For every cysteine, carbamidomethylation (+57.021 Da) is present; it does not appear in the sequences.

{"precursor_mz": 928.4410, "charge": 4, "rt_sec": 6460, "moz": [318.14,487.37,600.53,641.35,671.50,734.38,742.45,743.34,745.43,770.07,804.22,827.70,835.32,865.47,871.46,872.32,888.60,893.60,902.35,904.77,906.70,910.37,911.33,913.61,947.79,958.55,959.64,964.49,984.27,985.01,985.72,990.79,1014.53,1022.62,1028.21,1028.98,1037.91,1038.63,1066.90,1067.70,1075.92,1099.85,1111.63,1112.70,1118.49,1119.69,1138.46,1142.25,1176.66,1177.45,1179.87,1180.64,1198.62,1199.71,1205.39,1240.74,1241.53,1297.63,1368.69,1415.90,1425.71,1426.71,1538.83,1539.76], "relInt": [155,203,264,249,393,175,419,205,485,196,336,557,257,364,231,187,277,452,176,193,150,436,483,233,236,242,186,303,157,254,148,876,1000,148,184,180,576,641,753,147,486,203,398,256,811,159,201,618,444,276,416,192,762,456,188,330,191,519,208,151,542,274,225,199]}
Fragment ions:
1014.53 b29^3
990.79 y28^3 or b28^3
1118.49 y10
1066.90 y30^3
1142.25 b33^3
1037.91 b30^3
827.70 b24^3
1075.92 b31^3
1176.66 y33^3
742.45 y7 or b7
1179.87 b34^3
671.50 y6
865.47 b25^3
1240.74 b24^2
600.53 y5
958.55 y9
947.79 y27^3 or b27^3
871.46 y8 or b8
487.37 y4
1099.85 y21^2 or y31^3
1205.39 b23^2
959.64 y9 M+1
Possible sequences:
* LADDVDLEQVANETHGHVGADLAALCSEAALQAIR, carrying a calcium ion in place of two protons (+37.947 Da) at an undetermined site (90%)
Protein match: Transitional endoplasmic reticulum ATPase (Vcp, P46462)
Organism: Rattus norvegicus
Measured neutral mass: 3709.735 Da

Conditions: The origin of the sample is Rattus norvegicus. Experimental condition: strain: A10 (ATCC CRL-1476); material: aortic vascular smooth muscle cells; medium: high glucose DMEM with 10% fetal bovine serum; treatment: anti-beta-catenin antibody pull-down; extract: immunoprecipitate eluate. Digestion was done with trypsin. MS instrument: LTQ Orbitrap Elite | fragmentation: CID. Fragment m/z values are accurate only to about 0.5.